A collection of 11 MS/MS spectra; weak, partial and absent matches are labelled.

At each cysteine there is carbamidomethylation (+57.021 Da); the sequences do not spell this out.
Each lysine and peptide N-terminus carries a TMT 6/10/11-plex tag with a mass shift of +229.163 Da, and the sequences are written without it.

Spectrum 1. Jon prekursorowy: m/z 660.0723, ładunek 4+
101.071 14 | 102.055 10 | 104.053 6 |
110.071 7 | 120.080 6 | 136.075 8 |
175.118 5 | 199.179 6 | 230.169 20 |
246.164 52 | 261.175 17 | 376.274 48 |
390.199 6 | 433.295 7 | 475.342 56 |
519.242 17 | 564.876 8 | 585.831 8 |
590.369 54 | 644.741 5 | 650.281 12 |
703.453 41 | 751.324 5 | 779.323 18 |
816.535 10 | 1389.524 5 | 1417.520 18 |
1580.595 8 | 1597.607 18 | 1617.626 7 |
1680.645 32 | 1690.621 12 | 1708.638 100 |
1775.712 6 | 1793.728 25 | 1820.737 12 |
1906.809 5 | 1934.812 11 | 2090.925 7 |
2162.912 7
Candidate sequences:
- CEMEQQSQEYQILLDVK with a potassium ion in place of a proton (+37.956 Da) (unlocalised), 90%
Labelled peaks: 376.274 y1, 475.342 y2, 590.369 y3, 703.453 y4, 816.535 y5, 390.199 b1, 519.242 b2, 650.281 b3, 779.323 b4, 1417.520 b9, 1580.595 b10, 1708.638 b11, 1934.812 b13, 2162.912 b15, 751.324 a4, 1389.524 a9, 1680.645 a11, 1906.809 a13, 101.071 immonium Q, 102.055 immonium E, 104.053 immonium M, 136.075 immonium Y, 230.169 tag ion

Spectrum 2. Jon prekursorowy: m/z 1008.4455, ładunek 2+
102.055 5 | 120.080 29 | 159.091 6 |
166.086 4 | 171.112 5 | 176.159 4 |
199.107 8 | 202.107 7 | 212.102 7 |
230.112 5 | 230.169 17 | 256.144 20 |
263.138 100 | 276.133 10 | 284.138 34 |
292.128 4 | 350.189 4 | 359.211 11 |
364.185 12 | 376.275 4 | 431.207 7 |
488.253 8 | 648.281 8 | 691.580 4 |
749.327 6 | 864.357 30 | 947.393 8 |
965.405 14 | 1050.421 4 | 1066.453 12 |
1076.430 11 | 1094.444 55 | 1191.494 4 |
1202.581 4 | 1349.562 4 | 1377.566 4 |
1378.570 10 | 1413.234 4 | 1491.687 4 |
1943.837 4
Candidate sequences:
- EECTDTEPWFQTPF, 99%
Mass error: -2.8 ppm
Labelled peaks: 166.086 y1, 263.138 y2, 364.185 y3, 359.211 b1, 488.253 b2, 648.281 b3, 749.327 b4, 864.357 b5, 965.405 b6, 1094.444 b7, 1191.494 b8, 1377.566 b9, 947.393 b6-H2O, 1076.430 b7-H2O, 1066.453 a7, 171.112 int. TP-CO, 199.107 int. TP, 212.102 int. QT-H2O, 230.112 int. QT, 256.144 int. PW-CO, 276.133 int. FQ, 284.138 int. PW, 431.207 int. PWF, 102.055 immonium E, 120.080 immonium F, 159.091 immonium W, 230.169 tag ion

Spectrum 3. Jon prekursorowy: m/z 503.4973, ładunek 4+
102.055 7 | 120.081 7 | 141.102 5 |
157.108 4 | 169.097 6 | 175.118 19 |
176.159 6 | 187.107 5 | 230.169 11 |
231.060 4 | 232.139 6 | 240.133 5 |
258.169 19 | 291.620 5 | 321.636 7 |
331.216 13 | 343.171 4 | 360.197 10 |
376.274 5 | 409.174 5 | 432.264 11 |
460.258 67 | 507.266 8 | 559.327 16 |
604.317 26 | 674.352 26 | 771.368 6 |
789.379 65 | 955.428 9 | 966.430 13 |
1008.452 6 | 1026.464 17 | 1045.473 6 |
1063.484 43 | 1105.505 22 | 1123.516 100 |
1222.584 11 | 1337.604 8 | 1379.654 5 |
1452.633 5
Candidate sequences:
- TEVDDVPAALEPFQGR, carrying a calcium ion in place of two protons (+37.947 Da) at an undetermined site, 90%
Labelled peaks: 175.118 y1, 232.139 y2, 360.197 y3, 507.266 y4, 604.317 y5, 955.428 y8, 1026.464 y9, 1123.516 y10, 1222.584 y11, 1337.604 y12, 1452.633 y13, 331.216 b1, 460.258 b2, 559.327 b3, 674.352 b4, 789.379 b5, 157.108 y1-H2O, 343.171 y3-NH3, 1008.452 y9-H2O, 1105.505 y10-H2O, 771.368 b5-H2O, 432.264 a2, 141.102 int. PA-CO, 169.097 int. PA, 231.060 int. DD, 240.133 int. PAA, 102.055 immonium E, 120.081 immonium F, 230.169 tag ion

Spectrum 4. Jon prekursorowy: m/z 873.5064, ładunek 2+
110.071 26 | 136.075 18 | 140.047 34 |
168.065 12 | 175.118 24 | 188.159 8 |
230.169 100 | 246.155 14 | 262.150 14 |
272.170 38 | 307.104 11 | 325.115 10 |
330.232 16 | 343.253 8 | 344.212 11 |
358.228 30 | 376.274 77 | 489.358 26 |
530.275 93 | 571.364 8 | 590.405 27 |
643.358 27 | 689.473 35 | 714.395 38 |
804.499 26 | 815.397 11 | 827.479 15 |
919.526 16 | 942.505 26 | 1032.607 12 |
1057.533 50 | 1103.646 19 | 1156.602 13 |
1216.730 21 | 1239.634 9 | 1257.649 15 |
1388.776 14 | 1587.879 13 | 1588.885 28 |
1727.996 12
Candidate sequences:
- QGDIAIDDVTIK, 99%
Mass error: +0.3 ppm
Labelled peaks: 376.274 y1, 489.358 y2, 590.405 y3, 689.473 y4, 804.499 y5, 919.526 y6, 1032.607 y7, 1103.646 y8, 1216.730 y9, 1388.776 y11, 358.228 b1, 530.275 b3, 643.358 b4, 714.395 b5, 827.479 b6, 942.505 b7, 1057.533 b8, 1156.602 b9, 1257.649 b10, 1239.634 b10-H2O, 330.232 a1, 230.169 tag ion

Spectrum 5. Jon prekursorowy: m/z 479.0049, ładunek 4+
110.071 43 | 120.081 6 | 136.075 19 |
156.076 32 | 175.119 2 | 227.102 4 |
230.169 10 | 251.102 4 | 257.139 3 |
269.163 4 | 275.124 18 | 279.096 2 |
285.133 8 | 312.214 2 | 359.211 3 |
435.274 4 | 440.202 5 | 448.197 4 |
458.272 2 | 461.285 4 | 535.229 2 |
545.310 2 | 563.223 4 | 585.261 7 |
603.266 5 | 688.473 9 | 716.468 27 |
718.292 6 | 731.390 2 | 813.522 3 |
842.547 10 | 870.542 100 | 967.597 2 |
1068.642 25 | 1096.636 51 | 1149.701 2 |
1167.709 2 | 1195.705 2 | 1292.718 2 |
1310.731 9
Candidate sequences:
- EKPGPEVDYFHH, 99%
Mass error: +1.0 ppm
Labelled peaks: 156.076 y1, 440.202 y3, 603.266 y4, 718.292 y5, 359.211 b1, 716.468 b2, 813.522 b3, 870.542 b4, 967.597 b5, 1096.636 b6, 1195.705 b7, 1310.731 b8, 275.124 y2-H2O, 1292.718 b8-H2O, 688.473 a2, 842.547 a4, 1068.642 a6, 1167.709 a7, 227.102 int. PE, 251.102 int. DY-CO, 257.139 int. FH-CO, 279.096 int. DY, 285.133 int. FH, 448.197 int. YFH, 563.223 int. DYFH, 110.071 immonium H, 120.081 immonium F, 136.075 immonium Y, 230.169 tag ion

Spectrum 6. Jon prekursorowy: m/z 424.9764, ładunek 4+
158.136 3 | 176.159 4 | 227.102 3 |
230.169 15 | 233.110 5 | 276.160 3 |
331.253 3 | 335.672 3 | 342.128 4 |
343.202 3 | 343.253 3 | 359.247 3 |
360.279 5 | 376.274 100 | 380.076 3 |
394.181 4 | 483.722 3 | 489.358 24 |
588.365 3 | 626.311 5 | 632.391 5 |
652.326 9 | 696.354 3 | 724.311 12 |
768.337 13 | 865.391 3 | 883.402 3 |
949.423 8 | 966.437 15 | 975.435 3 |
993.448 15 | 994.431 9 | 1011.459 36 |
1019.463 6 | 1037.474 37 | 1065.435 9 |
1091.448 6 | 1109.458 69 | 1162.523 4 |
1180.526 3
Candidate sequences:
- LNGTDPEDVIK and a calcium ion in place of two protons (+37.947 Da), position not fixed by the fragments, 90%
Labelled peaks: 376.274 y1, 489.358 y2, 343.253 b1, 768.337 b5, 865.391 b6, 994.431 b7, 1109.458 b8, 359.247 y1-NH3, 1091.448 b8-H2O, 966.437 a7, 227.102 int. PE, 342.128 int. PED, 380.076 int. D(+37.95)PE, 230.169 tag ion

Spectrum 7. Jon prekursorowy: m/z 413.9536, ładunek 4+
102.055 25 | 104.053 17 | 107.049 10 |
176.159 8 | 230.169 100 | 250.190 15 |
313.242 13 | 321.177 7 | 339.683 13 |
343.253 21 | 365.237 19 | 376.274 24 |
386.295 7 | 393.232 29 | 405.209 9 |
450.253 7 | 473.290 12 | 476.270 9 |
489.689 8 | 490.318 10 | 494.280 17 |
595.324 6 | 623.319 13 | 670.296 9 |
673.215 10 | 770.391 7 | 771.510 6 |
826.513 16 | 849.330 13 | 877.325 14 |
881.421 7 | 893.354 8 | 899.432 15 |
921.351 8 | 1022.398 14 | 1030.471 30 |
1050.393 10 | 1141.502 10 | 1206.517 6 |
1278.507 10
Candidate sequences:
- YTEMEELNK plus a calcium ion in place of two protons (+37.947 Da), site not determined, 90%
Labelled peaks: 376.274 y1, 490.318 y2, 770.391 y4, 899.432 y5, 1030.471 y6, 393.232 b1, 494.280 b2, 623.319 b3, 1050.393 b6, 473.290 y2-NH3, 881.421 y5-H2O, 1141.502 y7-H2O, 476.270 b2-H2O, 365.237 a1, 595.324 a3, 1022.398 a6, 102.055 immonium E, 104.053 immonium M, 230.169 tag ion

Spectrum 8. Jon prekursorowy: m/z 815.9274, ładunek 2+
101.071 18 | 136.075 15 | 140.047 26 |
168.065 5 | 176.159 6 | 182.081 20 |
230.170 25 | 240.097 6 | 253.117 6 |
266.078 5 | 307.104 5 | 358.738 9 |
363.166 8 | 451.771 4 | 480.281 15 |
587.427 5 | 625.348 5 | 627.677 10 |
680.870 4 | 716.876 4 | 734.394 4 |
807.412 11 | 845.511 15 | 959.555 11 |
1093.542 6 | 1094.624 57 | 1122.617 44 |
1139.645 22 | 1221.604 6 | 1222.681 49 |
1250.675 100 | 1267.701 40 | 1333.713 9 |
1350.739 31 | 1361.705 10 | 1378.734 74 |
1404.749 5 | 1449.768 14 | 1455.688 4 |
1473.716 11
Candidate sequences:
- KEEGGYQQAY, 99%
Mass error: -0.1 ppm
Labelled peaks: 182.081 y1, 253.117 y2, 587.427 b1, 845.511 b3, 959.555 b5, 480.281 b5++, 1122.617 b6, 1250.675 b7, 1378.734 b8, 1449.768 b9, 363.166 y3-H2O, 1361.705 b8-NH3, 680.870 b8-H2O++, 716.876 b9-NH3++, 1094.624 a6, 1222.681 a7, 1350.739 a8, 807.412 parent-NH3++, 101.071 immonium Q, 136.075 immonium Y, 230.170 tag ion

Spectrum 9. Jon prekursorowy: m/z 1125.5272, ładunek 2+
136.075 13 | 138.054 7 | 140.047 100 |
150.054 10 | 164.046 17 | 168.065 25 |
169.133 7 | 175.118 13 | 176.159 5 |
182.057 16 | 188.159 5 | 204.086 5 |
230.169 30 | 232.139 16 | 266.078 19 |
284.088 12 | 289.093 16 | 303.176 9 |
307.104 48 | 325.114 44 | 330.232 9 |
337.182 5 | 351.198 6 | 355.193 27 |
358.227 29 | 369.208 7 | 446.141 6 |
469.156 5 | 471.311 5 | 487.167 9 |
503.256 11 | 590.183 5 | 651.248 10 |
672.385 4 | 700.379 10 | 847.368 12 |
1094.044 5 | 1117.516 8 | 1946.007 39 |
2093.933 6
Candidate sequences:
- QVQDINECNTWQGLCR, 60%
Labelled peaks: 175.118 y1, 358.227 b1, 700.379 b4, 330.232 a1, 672.385 a4, 230.169 tag ion

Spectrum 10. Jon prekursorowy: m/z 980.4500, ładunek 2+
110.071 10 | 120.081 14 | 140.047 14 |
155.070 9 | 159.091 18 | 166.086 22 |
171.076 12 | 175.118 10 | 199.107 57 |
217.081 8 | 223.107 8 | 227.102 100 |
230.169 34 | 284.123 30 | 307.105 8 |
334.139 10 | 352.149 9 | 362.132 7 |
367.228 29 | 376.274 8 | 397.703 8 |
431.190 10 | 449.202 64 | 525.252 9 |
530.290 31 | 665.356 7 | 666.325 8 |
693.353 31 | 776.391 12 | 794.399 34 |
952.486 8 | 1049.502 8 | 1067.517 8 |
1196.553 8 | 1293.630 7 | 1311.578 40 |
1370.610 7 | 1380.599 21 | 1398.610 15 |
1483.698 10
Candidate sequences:
- HYYTWSEDSLPEGF, 99%
Mass error: -1.8 ppm
Labelled peaks: 166.086 y1, 223.107 y2, 352.149 y3, 449.202 y4, 367.228 b1, 530.290 b2, 693.353 b3, 794.399 b4, 1067.517 b6, 1196.553 b7, 1311.578 b8, 1398.610 b9, 334.139 y3-H2O, 431.190 y4-H2O, 776.391 b4-H2O, 1049.502 b6-H2O, 1380.599 b9-H2O, 665.356 a3, 1370.610 a9, 199.107 int. PE-CO, 217.081 int. SE, 227.102 int. PE, 284.123 int. PEG, 110.071 immonium H, 120.081 immonium F, 159.091 immonium W, 230.169 tag ion

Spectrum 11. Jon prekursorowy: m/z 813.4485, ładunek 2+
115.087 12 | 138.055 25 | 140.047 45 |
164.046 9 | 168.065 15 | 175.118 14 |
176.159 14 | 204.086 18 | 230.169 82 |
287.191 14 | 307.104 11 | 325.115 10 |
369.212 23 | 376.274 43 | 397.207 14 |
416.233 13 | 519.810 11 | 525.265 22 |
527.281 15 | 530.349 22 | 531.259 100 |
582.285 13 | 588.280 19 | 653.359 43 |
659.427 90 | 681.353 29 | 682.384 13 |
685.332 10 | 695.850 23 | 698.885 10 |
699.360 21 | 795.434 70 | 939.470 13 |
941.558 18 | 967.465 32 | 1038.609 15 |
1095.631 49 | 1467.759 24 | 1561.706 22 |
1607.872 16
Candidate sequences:
- GEDGPPGQP(+15.99)GIK, 70%
Labelled peaks: 376.274 y1, 659.427 y4, 941.558 y7, 1038.609 y8, 519.810 y8++, 1095.631 y9, 287.191 b1, 416.233 b2, 531.259 b3, 588.280 b4, 685.332 b5, 967.465 b8, 939.470 a8, 230.169 tag ion

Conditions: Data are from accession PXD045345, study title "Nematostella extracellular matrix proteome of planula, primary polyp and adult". The origin of the sample is Nematostella vectensis. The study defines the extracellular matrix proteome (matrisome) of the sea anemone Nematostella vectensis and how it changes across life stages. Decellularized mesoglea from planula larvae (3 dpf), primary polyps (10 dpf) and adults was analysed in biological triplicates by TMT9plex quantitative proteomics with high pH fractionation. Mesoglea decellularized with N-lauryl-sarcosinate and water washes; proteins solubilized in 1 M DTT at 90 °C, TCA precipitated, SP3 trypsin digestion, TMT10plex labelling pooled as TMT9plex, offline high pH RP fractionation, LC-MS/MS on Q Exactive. Proteins were subjected to digestion with trypsin. Measured on Q Exactive.